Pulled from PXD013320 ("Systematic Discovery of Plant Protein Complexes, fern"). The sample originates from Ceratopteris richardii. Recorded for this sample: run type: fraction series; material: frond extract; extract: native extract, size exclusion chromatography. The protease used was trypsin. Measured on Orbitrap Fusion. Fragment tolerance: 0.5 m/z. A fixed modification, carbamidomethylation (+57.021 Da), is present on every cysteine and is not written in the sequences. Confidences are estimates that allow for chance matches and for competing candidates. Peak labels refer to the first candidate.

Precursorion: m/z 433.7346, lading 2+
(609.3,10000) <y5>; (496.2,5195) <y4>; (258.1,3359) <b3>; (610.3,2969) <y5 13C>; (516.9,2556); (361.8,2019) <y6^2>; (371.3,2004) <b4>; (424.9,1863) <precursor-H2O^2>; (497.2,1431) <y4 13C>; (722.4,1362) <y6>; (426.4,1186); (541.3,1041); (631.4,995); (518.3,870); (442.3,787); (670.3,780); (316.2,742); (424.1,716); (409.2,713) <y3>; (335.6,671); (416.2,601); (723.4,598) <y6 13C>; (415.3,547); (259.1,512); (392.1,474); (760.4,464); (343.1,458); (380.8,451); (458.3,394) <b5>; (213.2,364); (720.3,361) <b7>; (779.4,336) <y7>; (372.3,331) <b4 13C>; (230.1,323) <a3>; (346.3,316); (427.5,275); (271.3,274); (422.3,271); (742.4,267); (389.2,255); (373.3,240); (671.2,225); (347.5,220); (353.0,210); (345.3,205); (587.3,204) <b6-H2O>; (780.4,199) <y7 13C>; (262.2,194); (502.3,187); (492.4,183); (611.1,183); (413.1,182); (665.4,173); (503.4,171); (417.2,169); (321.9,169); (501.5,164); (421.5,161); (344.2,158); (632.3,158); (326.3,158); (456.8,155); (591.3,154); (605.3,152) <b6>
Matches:
1) SGILSFDK (99%)
Modifications: none
Theoretical neutral mass: 865.4545 Da
Intensity explained: 63%
Bonds covered: 7 of 7
Protein: Uncharacterized protein (KP509_30G063000, A0A8T2R315)
Position in protein: 539-546
Protein's organism: Ceratopteris richardii
Measured neutral mass: 865.455 Da